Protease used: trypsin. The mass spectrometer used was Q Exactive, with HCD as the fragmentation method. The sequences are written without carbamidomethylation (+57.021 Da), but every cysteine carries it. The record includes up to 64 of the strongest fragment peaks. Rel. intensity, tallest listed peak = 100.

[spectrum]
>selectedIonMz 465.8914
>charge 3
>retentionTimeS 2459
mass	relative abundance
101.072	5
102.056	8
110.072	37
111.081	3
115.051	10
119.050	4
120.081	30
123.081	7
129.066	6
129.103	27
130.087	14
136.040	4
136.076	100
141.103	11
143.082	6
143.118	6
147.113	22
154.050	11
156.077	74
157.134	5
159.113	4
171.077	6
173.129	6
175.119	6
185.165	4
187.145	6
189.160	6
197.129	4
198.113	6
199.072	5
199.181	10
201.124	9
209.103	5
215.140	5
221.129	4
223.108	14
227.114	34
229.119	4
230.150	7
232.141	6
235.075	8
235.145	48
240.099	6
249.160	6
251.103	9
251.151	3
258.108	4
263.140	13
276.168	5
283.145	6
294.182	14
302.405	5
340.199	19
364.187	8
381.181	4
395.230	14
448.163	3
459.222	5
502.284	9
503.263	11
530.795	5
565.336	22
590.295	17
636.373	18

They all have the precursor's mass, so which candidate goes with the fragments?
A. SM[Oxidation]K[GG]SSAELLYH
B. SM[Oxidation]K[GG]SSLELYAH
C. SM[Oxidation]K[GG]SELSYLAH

C, SM[Oxidation]K[GG]SELSYLAH. b and y ion matches: 2 for A, 4 for B and 6 for C.

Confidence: 99%
Peak labels: 156.08 -> y1, 227.11 -> y2, 340.20 -> y3, 503.26 -> y4, 590.30 -> y5, 235.08 -> b2, 209.10 -> y2-H2O, 171.08 -> b2-CH4SO, 364.19 -> internal LSY, 459.22 -> internal K[GG]SE, 102.06 -> immonium E, 110.07 -> immonium H, 136.08 -> immonium Y